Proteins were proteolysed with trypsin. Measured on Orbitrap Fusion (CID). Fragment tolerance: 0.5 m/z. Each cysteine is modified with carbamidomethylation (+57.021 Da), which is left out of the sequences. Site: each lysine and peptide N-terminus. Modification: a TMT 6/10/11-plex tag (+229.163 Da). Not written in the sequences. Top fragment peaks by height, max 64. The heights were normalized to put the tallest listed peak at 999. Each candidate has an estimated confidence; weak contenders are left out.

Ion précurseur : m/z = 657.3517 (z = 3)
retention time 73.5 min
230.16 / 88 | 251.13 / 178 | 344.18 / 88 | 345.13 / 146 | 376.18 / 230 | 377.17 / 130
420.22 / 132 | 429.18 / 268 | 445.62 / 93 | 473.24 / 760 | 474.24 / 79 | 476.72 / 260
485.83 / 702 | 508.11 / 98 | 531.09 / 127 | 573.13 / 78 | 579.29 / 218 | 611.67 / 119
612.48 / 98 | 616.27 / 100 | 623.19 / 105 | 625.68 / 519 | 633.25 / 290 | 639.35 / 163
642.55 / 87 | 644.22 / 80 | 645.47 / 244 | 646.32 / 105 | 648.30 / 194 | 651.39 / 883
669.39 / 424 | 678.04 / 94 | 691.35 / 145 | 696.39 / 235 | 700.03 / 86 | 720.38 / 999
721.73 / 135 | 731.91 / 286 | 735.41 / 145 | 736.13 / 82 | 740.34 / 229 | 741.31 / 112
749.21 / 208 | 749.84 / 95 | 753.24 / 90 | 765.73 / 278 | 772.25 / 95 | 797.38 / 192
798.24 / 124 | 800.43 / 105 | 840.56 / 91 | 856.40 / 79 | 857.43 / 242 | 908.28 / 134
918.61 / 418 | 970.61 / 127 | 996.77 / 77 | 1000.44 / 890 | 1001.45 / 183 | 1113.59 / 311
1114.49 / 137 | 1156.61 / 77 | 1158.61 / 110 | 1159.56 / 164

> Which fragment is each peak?
376.18 [y1]; 473.24 [y2]; 633.25 [y3]; 857.43 [y5]; 429.18 [y5++]; 970.61 [y6]; 485.83 [y6++]; 345.13 [b1]; 644.22 [b4]; 772.25 [b5]; 1000.44 [b7]; 1113.59 [b8]; 625.68 [b9++]; 669.39 [b10++]; 749.21 [b11++]; 740.34 [b11-H2O++]; 616.27 [y3-NH3 or a4]; 720.38 [y4 or y10++]; 651.39 [p-H2O+++]; 474.24 [y2 13C]; 1001.45 [b7 13C]; 1114.49 [b8 13C]

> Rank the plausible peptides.
1. DGEIQLDLHSCPK	0.99

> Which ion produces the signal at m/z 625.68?
At m/z 625.68 the ion is b9++, which denotes the first 9 residues (DGEIQLDLH), charge 2+.

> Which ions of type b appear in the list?
b1, b4, b5, b7, b8, b9, b10 and b11.

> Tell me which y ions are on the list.
y1, y2, y3, y5 and y6.